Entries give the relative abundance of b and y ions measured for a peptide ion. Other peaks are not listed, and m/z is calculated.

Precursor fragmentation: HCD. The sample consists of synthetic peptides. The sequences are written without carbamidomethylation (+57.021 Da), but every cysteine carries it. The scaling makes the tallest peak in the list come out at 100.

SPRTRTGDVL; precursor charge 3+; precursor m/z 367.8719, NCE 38
132.1019 (15) [y1]
185.0921 (1) [b2]
231.1703 (1) [y2]
299.6746 (3) [b5++]
341.1932 (2) [b3]
350.1985 (1) [b6++]
378.7092 (4) [b7++]
436.2227 (100) [b8++]
442.2408 (1) [b4]
459.2618 (3) [y8++]
598.3420 (2) [b5]
756.4111 (1) [b7]

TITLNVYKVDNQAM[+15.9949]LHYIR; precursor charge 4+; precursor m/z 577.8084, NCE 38
175.1190 (40) [y1]
215.1390 (100) [b2]
288.2030 (21) [y2]
294.6663 (20) [y4++]
316.1867 (9) [b3]
351.2083 (4) [y5++]
424.7260 (3) [y6++]
451.2664 (60) [y3]
460.2446 (8) [y7++]
501.9294 (4) [y12+++]
556.2839 (3) [y13+++]
581.2953 (6) [y9++]
588.3253 (66) [y4]
627.3210 (3) [y15+++]
638.8088 (8) [y10++]
688.3430 (10) [y11++]
701.4093 (43) [y5]
752.3904 (17) [y12++]
833.9221 (12) [y13++]
848.4447 (16) [y6]
883.4564 (1) [y14++]
919.4818 (19) [y7]
940.4778 (5) [y15++]
1047.5404 (7) [y8]
1047.5437 (7) [y17++]
1161.5834 (6) [y9]
1276.6102 (11) [y10]
1375.6787 (7) [y11]

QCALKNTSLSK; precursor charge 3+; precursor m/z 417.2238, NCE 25
147.1128 (41) [y1]
174.1181 (2) [y3++]
217.6341 (3) [y4++]
234.1448 (66) [y2]
268.1579 (7) [y5++]
289.0965 (10) [b2]
301.1600 (2) [b5++]
325.1794 (4) [y6++]
347.2289 (41) [y3]
358.1814 (1) [b6++]
360.1336 (9) [b3]
389.2269 (72) [y7++]
408.7053 (2) [b7++]
434.2609 (72) [y4]
445.7689 (47) [y8++]
473.2177 (8) [b4]
481.2875 (100) [y9++]
535.3086 (51) [y5]
552.2793 (12) [b10++]
561.3028 (41) [y10++]
601.3126 (4) [b5]
649.3515 (73) [y6]
777.4465 (19) [y7]
890.5306 (2) [y8]

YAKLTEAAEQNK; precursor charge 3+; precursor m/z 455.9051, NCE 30
147.1128 (13) [y1]
195.1108 (1) [y3++]
235.1077 (16) [b2]
261.1557 (37) [y2]
295.1506 (9) [y5++]
330.6692 (2) [y6++]
353.6921 (12) [b6++]
363.2027 (6) [b3]
389.2107 (32) [b7++]
389.2143 (32) [y3]
476.2867 (12) [b4]
518.2569 (65) [y4]
553.2798 (2) [b10++]
566.3038 (18) [y10++]
577.3344 (15) [b5]
589.2940 (100) [y5]
601.8224 (17) [y11++]
660.3311 (63) [y6]
706.3770 (34) [b6]
777.4141 (24) [b7]
789.3737 (12) [y7]
848.4512 (3) [b8]
890.4214 (16) [y8]
1003.5055 (17) [y9]

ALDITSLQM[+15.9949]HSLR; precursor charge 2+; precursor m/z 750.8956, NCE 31
175.1190 (13) [y1]
185.1284 (25) [b2]
288.2030 (7) [y2]
300.1554 (100) [b3]
375.2350 (16) [y3]
394.1976 (1) [y6++]
413.2395 (10) [b4]
450.7396 (3) [y7++]
494.2556 (12) [y8++]
512.2939 (18) [y4]
514.2871 (11) [b5]
544.7795 (22) [y9++]
563.7817 (2) [b10++]
601.3192 (23) [b6]
601.3215 (23) [y10++]
658.8350 (21) [y11++]
659.3293 (29) [y5]
714.4033 (1) [b7]
715.3770 (6) [y12++]
787.3879 (30) [y6]
842.4618 (1) [b8]
900.4720 (17) [y7]
987.5040 (45) [y8]
989.4972 (1) [b9]
1088.5518 (60) [y9]
1126.5562 (2) [b10]
1201.6357 (8) [y10]
1213.5881 (1) [b11]
1316.6627 (12) [y11]
1326.6722 (1) [b12]

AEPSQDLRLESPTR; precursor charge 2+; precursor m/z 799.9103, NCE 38
175.1190 (38) [y1]
201.0870 (10) [b2]
276.1666 (2) [y2]
298.1397 (1) [b3]
373.2194 (9) [y3]
429.7432 (2) [y7++]
460.2514 (44) [y4]
486.2853 (95) [y8++]
543.7988 (4) [y9++]
589.2940 (9) [y5]
607.8280 (3) [y10++]
628.2573 (1) [b6]
651.3441 (2) [y11++]
699.8704 (100) [y12++]
702.3781 (21) [y6]
764.3917 (2) [y13++]
897.4424 (4) [b8]
971.5632 (2) [y8]
1010.5266 (2) [b9]
1139.5691 (14) [b10]
1226.6012 (4) [b11]
1424.7015 (3) [b13]